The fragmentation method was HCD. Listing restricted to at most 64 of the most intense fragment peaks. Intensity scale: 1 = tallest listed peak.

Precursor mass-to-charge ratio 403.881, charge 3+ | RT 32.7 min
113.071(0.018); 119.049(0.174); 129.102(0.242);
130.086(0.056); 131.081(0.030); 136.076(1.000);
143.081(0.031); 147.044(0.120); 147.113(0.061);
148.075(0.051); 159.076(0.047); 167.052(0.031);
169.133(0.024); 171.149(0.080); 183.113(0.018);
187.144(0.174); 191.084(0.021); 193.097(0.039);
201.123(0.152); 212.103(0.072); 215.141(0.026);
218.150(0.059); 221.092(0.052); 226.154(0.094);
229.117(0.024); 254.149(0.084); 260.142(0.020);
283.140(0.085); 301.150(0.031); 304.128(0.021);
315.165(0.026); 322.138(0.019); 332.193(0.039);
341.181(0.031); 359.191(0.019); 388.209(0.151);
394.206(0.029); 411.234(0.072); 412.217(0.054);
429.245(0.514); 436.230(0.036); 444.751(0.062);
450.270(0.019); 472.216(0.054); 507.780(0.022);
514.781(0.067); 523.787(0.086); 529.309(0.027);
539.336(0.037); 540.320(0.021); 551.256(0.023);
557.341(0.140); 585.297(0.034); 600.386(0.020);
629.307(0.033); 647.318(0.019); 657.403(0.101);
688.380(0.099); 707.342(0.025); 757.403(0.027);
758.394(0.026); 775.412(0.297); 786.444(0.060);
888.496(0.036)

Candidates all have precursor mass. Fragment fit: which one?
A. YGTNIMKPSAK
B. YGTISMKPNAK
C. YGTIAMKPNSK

Best fit: B
b and y ions matched to peaks: 7 for A, 13 for B and 8 for C.

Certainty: 0.99
Peak assignments:
ion	m/z
y1-H2O+	129.10
y1-NH3+	130.09
internal GT-CO	131.08
Y immonium	136.08
y1+	147.11
internal GT	159.08
a2+	193.10
y2-NH3+	201.12
internal PN	212.10
y2+	218.15
b2+	221.09
internal KP	226.15
internal MK	260.14
internal PNA	283.14
b3-H2O+	304.13
y3-NH3+	315.17
b3+	322.14
y3+	332.19
internal GTIS	359.19
y7++	388.21
y4-H2O+	411.23
y4-NH3+	412.22
y4+	429.25
y8++	444.75
y10-H2O++	514.78
y10++	523.79
y5+	557.34
y6+	688.38
y7-H2O+	757.40
y7+	775.41
y8+	888.50